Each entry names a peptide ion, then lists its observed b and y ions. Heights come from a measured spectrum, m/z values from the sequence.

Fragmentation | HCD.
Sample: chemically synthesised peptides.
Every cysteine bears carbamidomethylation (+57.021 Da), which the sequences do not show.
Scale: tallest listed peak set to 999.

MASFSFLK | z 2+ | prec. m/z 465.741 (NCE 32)
'147.113' '307' <y1+>
'203.085' '481' <b2+>
'260.197' '490' <y2+>
'290.117' '99' <b3+>
'407.265' '273' <y3+>
'494.297' '375' <y4+>
'641.366' '239' <y5+>
'728.398' '999' <y6+>
'799.435' '789' <y7+>

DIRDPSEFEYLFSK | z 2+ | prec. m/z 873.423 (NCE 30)
'147.113' '158' <y1+>
'229.118' '27' <b2+>
'234.145' '438' <y2+>
'381.213' '417' <y3+>
'385.219' '95' <b3+>
'480.725' '35' <b8++>
'494.297' '146' <y4+>
'500.246' '218' <b4+>
'545.246' '170' <b9++>
'626.778' '193' <b10++>
'657.361' '106' <y5+>
'683.320' '76' <b11++>
'684.331' '16' <b6+>
'759.367' '54' <y12++>
'786.403' '33' <y6+>
'800.370' '27' <b13++>
'813.374' '135' <b7+>
'815.909' '999' <y13++>
'933.472' '50' <y7+>
'960.442' '72' <b8+>
'1062.514' '14' <y8+>
'1089.485' '332' <b9+>
'1246.599' '99' <y10+>
'1252.548' '245' <b10+>
'1361.626' '21' <y11+>
'1365.632' '173' <b11+>
'1512.701' '81' <b12+>
'1599.733' '21' <b13+>

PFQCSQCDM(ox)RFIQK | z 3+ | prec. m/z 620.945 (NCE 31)
'147.113' '455' <y1+>
'245.128' '760' <b2+>
'275.171' '285' <y2+>
'373.187' '462' <b3+>
'388.255' '90' <y3+>
'419.734' '295' <y6++>
'533.218' '151' <b4+>
'535.324' '62' <y4+>
'557.263' '80' <y8++>
'663.755' '151' <b10++>
'664.808' '298' <y10++>
'691.425' '42' <y5+>
'737.289' '281' <b11++>
'744.823' '879' <y11++>
'748.308' '105' <b6+>
'793.831' '221' <b12++>
'808.853' '814' <y12++>
'838.460' '147' <y6+>
'857.860' '111' <b13++>
'882.387' '999' <y13++>
'953.487' '37' <y7+>
'1023.366' '159' <b8+>
'1113.518' '120' <y8+>
'1328.609' '89' <y10+>

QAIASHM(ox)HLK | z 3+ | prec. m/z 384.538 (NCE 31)
'147.113' '859' <y1+>
'200.103' '44' <b2+>
'260.197' '324' <y2+>
'313.187' '87' <b3+>
'341.179' '423' <y5++>
'384.224' '292' <b4+>
'384.695' '552' <y6++>
'397.256' '254' <y3+>
'420.213' '999' <y7++>
'471.256' '244' <b5+>
'476.755' '199' <y8++>
'503.250' '153' <b9++>
'512.274' '46' <y9++>
'544.291' '356' <y4+>
'681.350' '161' <y5+>
'768.382' '125' <y6+>
'839.419' '130' <y7+>

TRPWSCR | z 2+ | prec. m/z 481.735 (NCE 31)
'175.119' '155' <y1+>
'258.156' '281' <b2+>
'314.664' '6' <b5++>
'335.150' '15' <y2+>
'353.160' '316' <y5++>
'422.182' '64' <y3+>
'431.211' '47' <y6++>
'541.288' '50' <b4+>
'608.261' '70' <y4+>
'628.320' '61' <b5+>
'705.314' '999' <y5+>
'788.351' '68' <b6+>